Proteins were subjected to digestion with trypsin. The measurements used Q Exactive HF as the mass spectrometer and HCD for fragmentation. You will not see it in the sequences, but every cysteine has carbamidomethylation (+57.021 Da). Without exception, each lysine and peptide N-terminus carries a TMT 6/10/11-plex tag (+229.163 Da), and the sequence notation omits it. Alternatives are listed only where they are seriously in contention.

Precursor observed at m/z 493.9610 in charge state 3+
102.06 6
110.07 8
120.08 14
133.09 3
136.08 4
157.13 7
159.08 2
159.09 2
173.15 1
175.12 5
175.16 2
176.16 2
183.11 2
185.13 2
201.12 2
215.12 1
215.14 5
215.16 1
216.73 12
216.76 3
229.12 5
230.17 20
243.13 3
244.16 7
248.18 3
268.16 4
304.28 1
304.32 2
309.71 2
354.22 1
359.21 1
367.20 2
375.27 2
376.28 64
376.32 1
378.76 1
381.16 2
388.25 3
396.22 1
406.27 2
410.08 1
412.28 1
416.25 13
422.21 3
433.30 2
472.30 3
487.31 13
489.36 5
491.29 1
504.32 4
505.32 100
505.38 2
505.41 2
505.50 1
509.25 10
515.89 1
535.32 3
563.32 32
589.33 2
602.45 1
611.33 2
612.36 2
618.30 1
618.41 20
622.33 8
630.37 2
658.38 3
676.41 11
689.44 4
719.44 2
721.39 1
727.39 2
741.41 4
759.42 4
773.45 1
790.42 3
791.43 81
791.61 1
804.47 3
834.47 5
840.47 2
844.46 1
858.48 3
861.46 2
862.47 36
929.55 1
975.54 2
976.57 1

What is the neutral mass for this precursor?
With 1.00728 as the proton mass, (m/z − 1.00728) × 3 = 1478.861 Da.

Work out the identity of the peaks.
m/z 376.28: y1
m/z 505.32: y2
m/z 618.41: y3
m/z 309.71: y3++
m/z 689.44: y4
m/z 804.47: y5
m/z 416.25: b1
m/z 563.32: b2
m/z 676.41: b3
m/z 791.43: b4
m/z 862.47: b5
m/z 487.31: y2-H2O
m/z 244.16: y2-H2O++
m/z 844.46: b5-H2O
m/z 388.25: a1
m/z 535.32: a2
m/z 157.13: int(AL-CO)
m/z 185.13: int(AL)
m/z 201.12: int(LD-CO)
m/z 215.14: int(LE-CO)
m/z 229.12: int(LD)
m/z 243.13: int(LE)
m/z 102.06: imm. E
m/z 120.08: imm. F
m/z 159.09: imm. W
m/z 230.17: cleaved tag

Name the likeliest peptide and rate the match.
WFLDALEK (99%)